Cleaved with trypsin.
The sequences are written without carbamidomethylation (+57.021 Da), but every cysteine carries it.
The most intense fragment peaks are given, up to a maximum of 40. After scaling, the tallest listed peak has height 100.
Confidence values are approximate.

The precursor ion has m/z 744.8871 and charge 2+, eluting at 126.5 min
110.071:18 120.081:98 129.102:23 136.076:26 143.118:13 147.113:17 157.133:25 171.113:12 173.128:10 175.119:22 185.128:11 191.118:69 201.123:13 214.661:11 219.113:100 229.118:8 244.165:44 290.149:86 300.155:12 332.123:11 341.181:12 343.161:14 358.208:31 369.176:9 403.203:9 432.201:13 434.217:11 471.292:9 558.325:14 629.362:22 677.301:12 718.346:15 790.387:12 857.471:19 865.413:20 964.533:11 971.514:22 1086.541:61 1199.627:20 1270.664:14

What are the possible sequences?
AFAIDNIDASLNPK, probability 99%

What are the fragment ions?
120.081,F immonium
129.102,y1-H2O+
147.113,y1+
157.133,internal AI-CO
173.128,internal SL-CO
185.128,internal AI
191.118,a2+
201.123,internal SL
219.113,b2+
229.118,internal ID
244.165,y2+
290.149,b3+
300.155,internal AID
341.181,y3-NH3+
343.161,internal IDN
358.208,y3+
471.292,y4+
558.325,y5+
629.362,y6+
857.471,y8+
971.514,y9+
1086.541,y10+
1199.627,y11+
1270.664,y12+

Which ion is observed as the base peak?
For m/z 219.113, the assignment is b2+: the first 2 residues (AF), charge 1+.

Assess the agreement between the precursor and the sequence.
m/z calculated: 744.8883. Resulting error: -1.6 ppm.

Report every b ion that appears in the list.
b2 and b3.